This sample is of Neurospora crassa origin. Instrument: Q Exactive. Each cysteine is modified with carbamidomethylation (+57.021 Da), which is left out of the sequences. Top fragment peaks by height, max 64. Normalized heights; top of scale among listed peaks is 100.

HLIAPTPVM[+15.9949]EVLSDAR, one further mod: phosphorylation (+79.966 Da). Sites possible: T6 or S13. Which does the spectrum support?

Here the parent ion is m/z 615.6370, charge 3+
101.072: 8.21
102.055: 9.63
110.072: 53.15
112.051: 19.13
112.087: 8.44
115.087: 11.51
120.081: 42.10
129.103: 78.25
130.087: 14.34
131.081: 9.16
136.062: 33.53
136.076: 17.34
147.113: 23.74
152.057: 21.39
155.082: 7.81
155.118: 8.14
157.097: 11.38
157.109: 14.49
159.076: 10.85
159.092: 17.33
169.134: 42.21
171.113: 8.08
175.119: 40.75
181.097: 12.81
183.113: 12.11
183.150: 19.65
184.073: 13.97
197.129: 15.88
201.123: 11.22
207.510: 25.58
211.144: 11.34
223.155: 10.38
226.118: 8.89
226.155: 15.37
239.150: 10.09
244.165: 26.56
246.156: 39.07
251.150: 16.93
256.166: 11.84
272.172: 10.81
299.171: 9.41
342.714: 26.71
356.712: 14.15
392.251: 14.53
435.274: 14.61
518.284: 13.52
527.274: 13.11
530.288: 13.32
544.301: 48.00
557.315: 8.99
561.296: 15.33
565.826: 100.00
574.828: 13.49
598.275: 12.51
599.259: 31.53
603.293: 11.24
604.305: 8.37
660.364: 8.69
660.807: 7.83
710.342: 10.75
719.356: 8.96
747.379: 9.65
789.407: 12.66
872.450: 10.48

The answer is T6, corresponding to HLIAPT[+79.9663]PVM[+15.9949]EVLSDAR. T6 accounts for y5 at 561.296, y6 at 660.364 and y7 at 789.407, which S13 cannot do.

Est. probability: 99%
Fragment matches:
ion	m/z
imm(E)	102.055
imm(H)	110.072
imm(R-NH3)	112.087
y1-H2O	157.109
y1	175.119
y3 2+	181.097
a2	223.155
y2	246.156
b2	251.150
b7-H3PO4 2+	356.712
b4	435.274
y5	561.296
y6	660.364
y7	789.407
y8-CH4SO	872.450